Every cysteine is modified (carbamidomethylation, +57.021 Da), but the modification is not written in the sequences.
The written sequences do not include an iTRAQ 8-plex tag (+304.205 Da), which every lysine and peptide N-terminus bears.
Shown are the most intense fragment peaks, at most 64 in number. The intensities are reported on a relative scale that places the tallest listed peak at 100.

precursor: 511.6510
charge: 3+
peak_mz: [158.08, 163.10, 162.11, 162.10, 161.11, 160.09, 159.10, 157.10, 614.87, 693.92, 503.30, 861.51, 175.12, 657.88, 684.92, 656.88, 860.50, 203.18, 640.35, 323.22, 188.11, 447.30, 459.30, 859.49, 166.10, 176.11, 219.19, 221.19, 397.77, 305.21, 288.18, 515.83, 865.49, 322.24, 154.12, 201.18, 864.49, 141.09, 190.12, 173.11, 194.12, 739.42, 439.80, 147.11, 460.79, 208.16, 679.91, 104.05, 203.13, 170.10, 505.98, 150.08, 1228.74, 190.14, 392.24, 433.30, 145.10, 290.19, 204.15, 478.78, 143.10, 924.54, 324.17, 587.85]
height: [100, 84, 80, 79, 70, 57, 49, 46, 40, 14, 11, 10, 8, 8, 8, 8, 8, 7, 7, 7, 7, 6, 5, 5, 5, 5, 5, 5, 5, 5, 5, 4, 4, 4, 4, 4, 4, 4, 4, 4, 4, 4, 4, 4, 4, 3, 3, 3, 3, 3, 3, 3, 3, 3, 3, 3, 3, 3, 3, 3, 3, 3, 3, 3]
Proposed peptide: GKVHGSLAR (confidence 90%)
Theoretical neutral mass: 1531.9408 Da
Precursor error: -6.3 ppm
Matched intensity: 7%
Bonds covered: 5 of 8
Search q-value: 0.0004
Residues the ladder does not order: G1-K2, G5-S6, L7-A8
Ion assignments:
- y_5, 503.30
- y_1, 175.12
- y_6, 640.35
- b_3++, 447.30
- b_2++, 397.77
- tag ion, 305.21
- b_4++, 515.83
- y_7, 739.42
- b_8++, 679.91
- parent-NH3+++, 505.98
- b_6++, 587.85

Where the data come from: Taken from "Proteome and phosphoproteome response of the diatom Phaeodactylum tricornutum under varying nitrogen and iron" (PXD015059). The sample under study is from Phaeodactylum tricornutum. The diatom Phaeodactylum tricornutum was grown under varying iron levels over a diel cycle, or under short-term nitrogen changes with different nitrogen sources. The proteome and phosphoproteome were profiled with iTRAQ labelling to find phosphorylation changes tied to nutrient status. Sample conditions: material: cells. For digestion, trypsin was used. The mass spectrometer used for acquisition was LTQ Orbitrap Velos.